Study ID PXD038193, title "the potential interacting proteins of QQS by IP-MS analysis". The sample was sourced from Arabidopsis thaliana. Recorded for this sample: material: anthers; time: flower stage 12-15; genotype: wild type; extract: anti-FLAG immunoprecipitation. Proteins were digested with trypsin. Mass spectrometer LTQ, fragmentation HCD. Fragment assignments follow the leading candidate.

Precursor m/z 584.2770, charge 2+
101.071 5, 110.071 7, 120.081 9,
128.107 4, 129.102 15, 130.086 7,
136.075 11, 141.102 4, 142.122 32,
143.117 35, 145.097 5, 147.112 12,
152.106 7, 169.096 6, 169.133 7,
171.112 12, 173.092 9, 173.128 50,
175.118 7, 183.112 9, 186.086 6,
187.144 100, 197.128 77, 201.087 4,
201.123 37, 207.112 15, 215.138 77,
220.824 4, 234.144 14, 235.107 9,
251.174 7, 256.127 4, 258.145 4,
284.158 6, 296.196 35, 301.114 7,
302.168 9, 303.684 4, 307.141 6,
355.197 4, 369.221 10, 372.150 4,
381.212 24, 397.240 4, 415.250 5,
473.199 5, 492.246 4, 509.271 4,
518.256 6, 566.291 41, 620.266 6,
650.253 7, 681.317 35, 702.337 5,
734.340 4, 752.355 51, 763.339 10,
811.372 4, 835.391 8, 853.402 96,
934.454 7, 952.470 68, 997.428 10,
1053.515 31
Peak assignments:
147.112	y1
307.141	y2
650.253	y5
763.339	y6
997.428	y8
171.112	b2
258.145	b3
129.102	y1-H2O
130.086	y1-NH3
143.117	a2
120.081	Imm-F
ID: AVSFLNNDC(cam)K
Conf.: 90%
Other possibilities: none in contention
Modifications: carbamidomethylation on C9 | Calculated monoisotopic mass: 1166.5390 Da | Error: +0.4 ppm | Matched intensity: 11% | Bonds covered: 6 of 9 | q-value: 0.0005 | Neutral mass: 1166.539 Da | Residues the ladder does not order: A1-V2, N6-D8
Another precursor seems to contribute: ITVTADGQFSK (2+), giving b2 215.138, y2 234.144, y3 381.212, b4 415.250, y4 509.271, y5 566.291, y6 681.317, y7 752.355, y8 853.402, y9 952.470, y10 1053.515